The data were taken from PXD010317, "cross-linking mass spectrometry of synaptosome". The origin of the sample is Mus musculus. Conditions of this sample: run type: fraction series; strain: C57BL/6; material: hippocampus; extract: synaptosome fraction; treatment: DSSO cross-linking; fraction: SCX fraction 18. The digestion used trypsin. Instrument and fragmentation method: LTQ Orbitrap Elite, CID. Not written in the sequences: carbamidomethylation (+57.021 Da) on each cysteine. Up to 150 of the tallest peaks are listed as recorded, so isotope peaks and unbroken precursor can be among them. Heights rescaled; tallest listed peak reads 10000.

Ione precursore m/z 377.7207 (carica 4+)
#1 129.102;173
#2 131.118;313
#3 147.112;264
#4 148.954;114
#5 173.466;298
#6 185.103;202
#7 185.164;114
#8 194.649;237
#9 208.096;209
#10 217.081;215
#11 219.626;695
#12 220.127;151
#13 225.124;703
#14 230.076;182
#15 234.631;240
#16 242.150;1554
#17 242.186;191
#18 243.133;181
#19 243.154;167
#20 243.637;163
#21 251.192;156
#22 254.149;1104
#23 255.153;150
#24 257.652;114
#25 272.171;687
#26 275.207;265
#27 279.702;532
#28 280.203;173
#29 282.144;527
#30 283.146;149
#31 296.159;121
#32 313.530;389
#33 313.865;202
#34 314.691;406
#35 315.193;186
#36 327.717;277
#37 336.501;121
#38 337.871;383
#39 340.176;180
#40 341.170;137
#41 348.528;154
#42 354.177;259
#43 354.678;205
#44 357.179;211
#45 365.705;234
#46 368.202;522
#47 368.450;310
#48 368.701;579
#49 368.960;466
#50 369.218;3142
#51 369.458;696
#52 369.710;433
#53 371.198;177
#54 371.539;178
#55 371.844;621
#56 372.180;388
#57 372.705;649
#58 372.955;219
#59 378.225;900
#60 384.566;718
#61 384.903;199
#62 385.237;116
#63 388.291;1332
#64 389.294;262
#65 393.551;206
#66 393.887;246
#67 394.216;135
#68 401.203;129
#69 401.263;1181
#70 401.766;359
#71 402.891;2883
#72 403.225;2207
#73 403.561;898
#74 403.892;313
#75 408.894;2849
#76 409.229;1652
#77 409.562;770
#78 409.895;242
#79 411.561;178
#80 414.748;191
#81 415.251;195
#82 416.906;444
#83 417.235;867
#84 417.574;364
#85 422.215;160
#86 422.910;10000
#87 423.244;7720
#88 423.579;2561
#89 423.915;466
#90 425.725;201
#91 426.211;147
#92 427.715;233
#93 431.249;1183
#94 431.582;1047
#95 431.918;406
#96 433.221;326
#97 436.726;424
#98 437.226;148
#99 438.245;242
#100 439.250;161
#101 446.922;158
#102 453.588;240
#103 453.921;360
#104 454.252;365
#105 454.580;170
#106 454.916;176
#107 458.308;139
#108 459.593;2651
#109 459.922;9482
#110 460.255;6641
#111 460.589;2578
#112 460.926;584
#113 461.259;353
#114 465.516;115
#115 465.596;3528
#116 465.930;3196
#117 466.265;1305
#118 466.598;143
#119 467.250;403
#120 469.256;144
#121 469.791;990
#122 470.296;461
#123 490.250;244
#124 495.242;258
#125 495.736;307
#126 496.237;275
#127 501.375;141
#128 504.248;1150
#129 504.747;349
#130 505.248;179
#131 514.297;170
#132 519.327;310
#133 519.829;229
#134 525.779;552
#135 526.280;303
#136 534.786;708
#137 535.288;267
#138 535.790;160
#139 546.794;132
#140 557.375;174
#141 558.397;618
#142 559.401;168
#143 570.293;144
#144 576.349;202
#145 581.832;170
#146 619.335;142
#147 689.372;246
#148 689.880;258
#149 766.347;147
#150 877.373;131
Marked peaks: 147.112 -> y(1) +K, 275.207 -> y(2) +K, 388.291 -> y(3) +I, 194.649 -> y(3) 2+, 501.375 -> y(4) +I, 251.192 -> y(4) 2+, 558.397 -> y(5) +G, 279.702 -> y(5) 2+, 401.263 -> y(8) 2+ +GSV, 469.791 -> y(9) 2+ +H, 313.530 -> y(9) 3+, 519.327 -> y(10) 2+ +V, 576.349 -> y(11) 2+ +N, 384.566 -> y(11) 3+, 422.910 -> y(12) 3+ +N(deam), 465.596 -> y(13) 3+ +Q, 242.150 -> b(2) +LQ, 357.179 -> b(3) +N(deam), 570.293 -> b(5) +NV, 354.177 -> b(6) 2+ +H, 504.248 -> b(10) 2+, 129.102 -> y(1)-H2O, 689.372 -> y(13)-NH3 2+, 225.124 -> b(2)-NH3, 495.242 -> b(10)-H2O 2+, 495.736 -> b(10)-NH3 2+, 243.154 -> b(2) isotope, 280.203 -> y(5) 2+ isotope, 313.865 -> y(9) 3+ isotope, 354.678 -> b(6) 2+ isotope, 384.903 -> y(11) 3+ isotope, 385.237 -> y(11) 3+ 2nd isotope, 389.294 -> y(3) isotope, 401.766 -> y(8) 2+ isotope, 423.244 -> y(12) 3+ isotope, 423.579 -> y(12) 3+ 2nd isotope, 423.915 -> y(12) 3+ 3rd isotope, 465.930 -> y(13) 3+ isotope, 466.265 -> y(13) 3+ 2nd isotope, 466.598 -> y(13) 3+ 3rd isotope, 470.296 -> y(9) 2+ isotope, 496.237 -> b(10)-NH3 2+ isotope, 504.747 -> b(10) 2+ isotope, 505.248 -> b(10) 2+ 2nd isotope, 519.829 -> y(10) 2+ isotope, 559.401 -> y(5) isotope, 689.880 -> y(13)-NH3 2+ isotope
Ranking:
  LQN(deam)NVHGSVGIIKK (prob. 0.90)
  LQNN(deam)VHGSVGIIKK (prob. 0.05)
The peaks do not settle the modification site.
Mods: deamidation on N3; Formula: C66H114N20O20; Monoisotopic mass: 1506.8518 Da; Error: +1.2 ppm; Matched intensity: 41%; Bonds covered: 11 of 13; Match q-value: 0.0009; Source protein: Neurobeachin (Nbea, Q9EPN1); Protein positions: 1097-1110